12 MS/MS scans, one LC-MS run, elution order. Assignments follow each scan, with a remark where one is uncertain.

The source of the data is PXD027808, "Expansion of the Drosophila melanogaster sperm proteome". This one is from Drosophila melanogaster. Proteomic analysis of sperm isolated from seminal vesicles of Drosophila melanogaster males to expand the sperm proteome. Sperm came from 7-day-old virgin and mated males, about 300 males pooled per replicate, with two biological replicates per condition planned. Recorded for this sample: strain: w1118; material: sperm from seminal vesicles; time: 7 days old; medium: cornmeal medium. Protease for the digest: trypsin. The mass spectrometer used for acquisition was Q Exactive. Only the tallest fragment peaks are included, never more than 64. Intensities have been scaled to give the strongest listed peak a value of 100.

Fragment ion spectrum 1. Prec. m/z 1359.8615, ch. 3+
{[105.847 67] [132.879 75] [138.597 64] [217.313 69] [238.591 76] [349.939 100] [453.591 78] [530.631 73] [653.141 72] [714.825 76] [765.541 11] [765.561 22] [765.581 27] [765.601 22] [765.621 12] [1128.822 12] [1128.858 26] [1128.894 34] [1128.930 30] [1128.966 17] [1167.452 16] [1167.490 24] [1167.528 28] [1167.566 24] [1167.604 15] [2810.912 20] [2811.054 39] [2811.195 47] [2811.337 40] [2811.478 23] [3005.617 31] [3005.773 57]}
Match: unidentified
Neutral mass: 4076.563 Da

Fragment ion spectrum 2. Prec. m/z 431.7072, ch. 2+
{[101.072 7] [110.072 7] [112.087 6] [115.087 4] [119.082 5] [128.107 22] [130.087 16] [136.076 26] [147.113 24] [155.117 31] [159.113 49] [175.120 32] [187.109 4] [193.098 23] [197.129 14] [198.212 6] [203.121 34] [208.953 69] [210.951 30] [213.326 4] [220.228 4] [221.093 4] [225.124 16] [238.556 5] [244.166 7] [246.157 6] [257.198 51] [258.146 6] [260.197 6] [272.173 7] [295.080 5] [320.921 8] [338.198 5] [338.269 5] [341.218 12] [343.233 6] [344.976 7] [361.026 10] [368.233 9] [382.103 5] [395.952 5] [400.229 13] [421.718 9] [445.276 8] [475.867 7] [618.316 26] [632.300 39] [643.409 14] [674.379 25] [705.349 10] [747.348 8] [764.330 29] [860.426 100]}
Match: none found
Neutral mass: 861.400 Da

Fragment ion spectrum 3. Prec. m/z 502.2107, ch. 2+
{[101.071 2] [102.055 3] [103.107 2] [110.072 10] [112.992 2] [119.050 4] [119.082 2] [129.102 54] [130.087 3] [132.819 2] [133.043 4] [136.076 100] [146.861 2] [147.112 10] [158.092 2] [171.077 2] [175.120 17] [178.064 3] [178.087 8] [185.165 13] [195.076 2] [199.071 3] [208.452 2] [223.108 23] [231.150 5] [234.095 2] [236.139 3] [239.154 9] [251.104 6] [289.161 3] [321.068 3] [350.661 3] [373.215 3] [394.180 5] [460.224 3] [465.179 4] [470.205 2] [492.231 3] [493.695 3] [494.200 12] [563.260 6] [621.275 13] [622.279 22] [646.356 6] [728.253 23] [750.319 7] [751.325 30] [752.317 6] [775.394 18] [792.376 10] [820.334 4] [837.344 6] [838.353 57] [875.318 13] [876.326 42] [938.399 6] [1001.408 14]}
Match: KFC[+57.0215]C[+57.0215]C[+57.0215]TK
Posterior probability: 0.65
Runners-up: none of these, probability 0.35
Neutral mass: 1002.407 Da
Peak annotations: 129.102 = y(1)-H2O+ | 728.253 = y(5)+ | 875.318 = y(6)+ | 147.112 = y(1)+ | 133.043 = Imm-C(cam) | 130.087 = y(1)-NH3+ | 493.695 = precursor-NH3++

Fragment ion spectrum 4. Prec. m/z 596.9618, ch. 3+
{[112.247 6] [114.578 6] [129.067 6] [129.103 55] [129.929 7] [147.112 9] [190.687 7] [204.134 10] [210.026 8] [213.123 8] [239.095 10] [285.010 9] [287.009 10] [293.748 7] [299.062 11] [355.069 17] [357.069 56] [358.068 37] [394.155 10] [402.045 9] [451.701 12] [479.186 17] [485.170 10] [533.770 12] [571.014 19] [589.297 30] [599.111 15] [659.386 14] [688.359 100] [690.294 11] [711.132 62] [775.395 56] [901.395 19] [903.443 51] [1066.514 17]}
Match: KSGADGQEQLSPTSQQK
Posterior probability: 0.90
Runners-up: nothing close
PTMs: none; Chemical formula: C72H121N23O30; Error: -0.8 ppm; Cleavages seen: 4 of 16; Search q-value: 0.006; Neutral mass: 1787.864 Da; Stretches of unproven order: K1-Q9, P12-Q16
Peak annotations: 688.359 = y(6)+ | 775.395 = y(7)+ | 129.103 = y(1)-H2O+ | 901.395 = b(9)+ | 147.112 = y(1)+

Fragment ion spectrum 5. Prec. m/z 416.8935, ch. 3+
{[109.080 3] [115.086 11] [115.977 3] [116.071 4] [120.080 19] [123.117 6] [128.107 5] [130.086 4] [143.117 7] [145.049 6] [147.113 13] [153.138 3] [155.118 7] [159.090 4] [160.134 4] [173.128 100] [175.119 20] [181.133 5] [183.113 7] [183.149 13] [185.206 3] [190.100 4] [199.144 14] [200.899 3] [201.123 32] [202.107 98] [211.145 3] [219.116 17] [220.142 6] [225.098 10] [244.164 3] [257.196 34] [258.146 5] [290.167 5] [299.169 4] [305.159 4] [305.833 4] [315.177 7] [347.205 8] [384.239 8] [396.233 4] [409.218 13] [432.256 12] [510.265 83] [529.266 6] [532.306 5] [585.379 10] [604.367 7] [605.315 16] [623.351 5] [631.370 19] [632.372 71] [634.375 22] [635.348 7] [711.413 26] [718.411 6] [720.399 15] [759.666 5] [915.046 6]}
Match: EKRDPITSFR
Posterior probability: 0.95
Runners-up: nothing close
PTMs: none; Chemical formula: C54H89N17O17; Error: -2.8 ppm; Cleavages seen: 6 of 9; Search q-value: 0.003; Neutral mass: 1247.659 Da; Stretches of unproven order: E1-K2, R3-D4, S8-F9
Peak annotations: 510.265 = y(4)+ | 175.119 = y(1)+ | 120.080 = Imm-F | 720.399 = y(6)+ | 409.218 = y(3)+ | 529.266 = b(4)+ | 623.351 = y(5)+ | 258.146 = b(2)+ | 305.159 = y(2)-NH3+ | 396.233 = b(3)-H2O+

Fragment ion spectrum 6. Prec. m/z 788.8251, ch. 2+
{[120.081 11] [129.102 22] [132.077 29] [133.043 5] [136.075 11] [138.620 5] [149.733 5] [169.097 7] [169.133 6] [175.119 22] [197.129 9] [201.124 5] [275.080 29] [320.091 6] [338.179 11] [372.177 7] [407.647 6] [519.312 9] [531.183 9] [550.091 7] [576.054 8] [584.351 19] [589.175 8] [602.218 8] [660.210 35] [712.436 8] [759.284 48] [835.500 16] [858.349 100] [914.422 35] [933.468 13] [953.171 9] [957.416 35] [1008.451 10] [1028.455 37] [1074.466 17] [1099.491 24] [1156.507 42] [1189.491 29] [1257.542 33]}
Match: NC[+57.0215]LDC[+57.0215]GNELYYR
Posterior probability: 0.85
Runners-up: none of these, probability 0.15
PTMs: carbamidomethylation on C2 and carbamidomethylation on C5; Chemical formula: C65H97N19O23S2; Error: -5.7 ppm; Cleavages seen: 6 of 11; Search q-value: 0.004; Neutral mass: 1575.636 Da; Stretches of unproven order: N1-C2, G6-Y10
Peak annotations: 914.422 = y(7)+ | 1189.491 = y(9)+ | 275.080 = b(2)+ | 175.119 = y(1)+ | 1074.466 = y(8)+ | 338.179 = y(2)+ | 136.075 = Imm-Y | 133.043 = Imm-C(cam)

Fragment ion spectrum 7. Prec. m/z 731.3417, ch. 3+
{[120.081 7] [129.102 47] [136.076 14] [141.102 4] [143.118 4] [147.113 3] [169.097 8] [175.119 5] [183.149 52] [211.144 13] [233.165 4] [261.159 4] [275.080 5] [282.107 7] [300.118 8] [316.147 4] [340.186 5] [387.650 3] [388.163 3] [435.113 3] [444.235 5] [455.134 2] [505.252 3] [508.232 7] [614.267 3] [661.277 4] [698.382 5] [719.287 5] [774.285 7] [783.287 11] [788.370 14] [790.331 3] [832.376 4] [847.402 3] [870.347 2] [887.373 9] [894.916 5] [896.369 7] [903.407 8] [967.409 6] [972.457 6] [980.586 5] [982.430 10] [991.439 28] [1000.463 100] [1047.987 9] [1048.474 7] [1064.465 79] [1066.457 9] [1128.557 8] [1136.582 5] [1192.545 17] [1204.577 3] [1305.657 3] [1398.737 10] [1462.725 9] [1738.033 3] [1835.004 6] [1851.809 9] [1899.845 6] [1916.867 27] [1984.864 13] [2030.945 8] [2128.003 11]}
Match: unknown
Neutral mass: 2191.003 Da

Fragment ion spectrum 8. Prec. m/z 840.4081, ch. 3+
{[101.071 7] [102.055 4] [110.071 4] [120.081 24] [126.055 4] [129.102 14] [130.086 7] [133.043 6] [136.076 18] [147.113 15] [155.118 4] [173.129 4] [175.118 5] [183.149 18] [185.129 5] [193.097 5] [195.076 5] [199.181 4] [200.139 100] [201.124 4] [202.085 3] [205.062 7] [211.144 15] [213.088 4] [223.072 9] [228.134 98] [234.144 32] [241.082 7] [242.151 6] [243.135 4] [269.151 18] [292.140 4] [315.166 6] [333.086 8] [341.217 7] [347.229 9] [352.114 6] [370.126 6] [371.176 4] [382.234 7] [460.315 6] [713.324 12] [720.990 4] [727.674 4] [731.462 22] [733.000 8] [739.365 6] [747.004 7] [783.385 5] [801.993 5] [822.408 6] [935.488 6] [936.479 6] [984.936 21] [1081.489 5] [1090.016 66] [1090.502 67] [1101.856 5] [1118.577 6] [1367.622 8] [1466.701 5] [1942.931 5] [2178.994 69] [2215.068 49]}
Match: no reliable match
Neutral mass: 2518.202 Da

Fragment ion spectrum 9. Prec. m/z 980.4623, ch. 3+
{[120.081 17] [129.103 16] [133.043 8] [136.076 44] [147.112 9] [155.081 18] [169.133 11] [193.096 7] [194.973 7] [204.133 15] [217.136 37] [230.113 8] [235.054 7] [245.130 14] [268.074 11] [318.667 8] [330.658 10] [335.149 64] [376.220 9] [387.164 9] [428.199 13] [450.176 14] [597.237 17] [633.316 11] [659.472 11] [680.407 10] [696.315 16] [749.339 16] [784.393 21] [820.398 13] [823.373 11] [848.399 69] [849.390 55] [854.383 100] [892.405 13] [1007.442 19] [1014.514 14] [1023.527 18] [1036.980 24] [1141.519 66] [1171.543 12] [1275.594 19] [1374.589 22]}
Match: LMLDYPHEPINELGYFDC[+57.0215]VEQATGK
Posterior probability: 0.90
Runners-up: nothing close
PTMs: carbamidomethylation on C18; Chemical formula: C131H195N31O42S2; Error: +4.5 ppm; Cleavages seen: 8 of 24; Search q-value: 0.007; Neutral mass: 2938.365 Da; Stretches of unproven order: L1-M2, L3-L13, G14-F16, C18-V19, E20-Q21, A22-T23
Peak annotations: 136.076 = Imm-Y | 217.136 = a(2)+ | 1374.589 = y(12)+ | 1007.442 = y(9)+ | 120.081 = Imm-F | 129.103 = y(1)-H2O+ | 204.133 = y(2)+ | 245.130 = b(2)+ | 892.405 = y(8)+ | 633.316 = y(6)+ | 147.112 = y(1)+ | 376.220 = y(4)+ | 133.043 = Imm-C(cam) | 230.113 = internal ATG

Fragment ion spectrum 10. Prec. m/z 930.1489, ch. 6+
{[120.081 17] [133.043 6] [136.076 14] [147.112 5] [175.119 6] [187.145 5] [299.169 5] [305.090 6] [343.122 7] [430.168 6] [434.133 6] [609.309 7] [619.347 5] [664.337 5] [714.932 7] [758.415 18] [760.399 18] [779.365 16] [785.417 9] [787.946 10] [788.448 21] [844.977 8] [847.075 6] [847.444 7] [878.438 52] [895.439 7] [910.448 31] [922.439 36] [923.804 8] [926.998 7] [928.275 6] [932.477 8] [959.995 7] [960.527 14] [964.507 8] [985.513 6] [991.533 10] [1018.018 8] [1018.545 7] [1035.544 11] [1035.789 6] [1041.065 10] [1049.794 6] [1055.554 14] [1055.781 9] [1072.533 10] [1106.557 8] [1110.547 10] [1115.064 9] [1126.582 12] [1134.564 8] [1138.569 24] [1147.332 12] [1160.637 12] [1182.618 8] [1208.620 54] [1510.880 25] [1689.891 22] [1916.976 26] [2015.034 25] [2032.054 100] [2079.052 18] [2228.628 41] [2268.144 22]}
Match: no reliable match
Neutral mass: 5574.850 Da

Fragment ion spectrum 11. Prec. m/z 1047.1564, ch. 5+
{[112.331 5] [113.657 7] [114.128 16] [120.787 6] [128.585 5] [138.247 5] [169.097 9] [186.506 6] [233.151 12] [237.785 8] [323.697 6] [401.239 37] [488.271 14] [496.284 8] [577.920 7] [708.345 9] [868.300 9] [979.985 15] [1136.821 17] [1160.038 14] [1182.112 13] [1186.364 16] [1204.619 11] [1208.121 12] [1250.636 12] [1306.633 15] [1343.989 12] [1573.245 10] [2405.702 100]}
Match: unassigned
Neutral mass: 5230.746 Da

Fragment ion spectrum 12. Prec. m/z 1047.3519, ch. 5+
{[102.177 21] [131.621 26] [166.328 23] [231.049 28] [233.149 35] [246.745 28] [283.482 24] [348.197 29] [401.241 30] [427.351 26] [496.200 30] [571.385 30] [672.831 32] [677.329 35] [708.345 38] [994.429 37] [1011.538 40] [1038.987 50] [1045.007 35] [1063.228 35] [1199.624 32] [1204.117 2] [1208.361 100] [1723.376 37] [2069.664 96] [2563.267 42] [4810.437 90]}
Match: none found
Neutral mass: 5231.723 Da